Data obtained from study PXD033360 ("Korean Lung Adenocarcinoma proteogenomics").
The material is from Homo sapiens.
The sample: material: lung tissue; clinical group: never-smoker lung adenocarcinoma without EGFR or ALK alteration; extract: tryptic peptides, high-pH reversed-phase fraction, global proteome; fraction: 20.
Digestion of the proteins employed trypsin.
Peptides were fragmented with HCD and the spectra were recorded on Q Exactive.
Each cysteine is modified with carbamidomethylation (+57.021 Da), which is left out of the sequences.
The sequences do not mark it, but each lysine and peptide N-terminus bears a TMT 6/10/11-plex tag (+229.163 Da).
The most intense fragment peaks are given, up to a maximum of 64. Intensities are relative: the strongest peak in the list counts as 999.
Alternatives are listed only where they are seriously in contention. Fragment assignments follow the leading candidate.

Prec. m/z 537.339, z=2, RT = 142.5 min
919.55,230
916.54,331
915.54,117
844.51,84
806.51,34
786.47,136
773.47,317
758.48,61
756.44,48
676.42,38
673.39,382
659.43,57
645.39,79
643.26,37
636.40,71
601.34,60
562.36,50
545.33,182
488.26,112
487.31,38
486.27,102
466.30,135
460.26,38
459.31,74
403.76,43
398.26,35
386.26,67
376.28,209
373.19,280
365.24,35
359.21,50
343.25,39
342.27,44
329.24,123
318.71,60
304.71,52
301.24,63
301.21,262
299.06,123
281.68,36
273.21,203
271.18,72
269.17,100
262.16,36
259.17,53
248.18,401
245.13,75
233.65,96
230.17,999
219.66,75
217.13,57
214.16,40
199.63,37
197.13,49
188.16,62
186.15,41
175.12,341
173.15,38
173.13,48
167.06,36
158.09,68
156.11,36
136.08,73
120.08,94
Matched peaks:
120.08	immonium F
158.09	y1-NH3
175.12	y1
230.17	tag ion
271.18	y2-NH3
273.21	a1
301.21	b1
373.19	internal PFQ
398.26	b2
486.27	internal PFQI
545.33	b3
645.39	a4
673.39	b4
676.42	y5
756.44	y6-NH3
758.48	a5
773.47	y6
786.47	b5
Best match: APFQIIR (prob. 0.99)
Chemical formula: C48[13C]4H85N12[15N]O11
Matched intensity: 50%
Bonds covered: 6 of 6
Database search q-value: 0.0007
Protein: N-acetyltaurine hydrolase (PTER, Q96BW5)
Order not shown by the fragments: none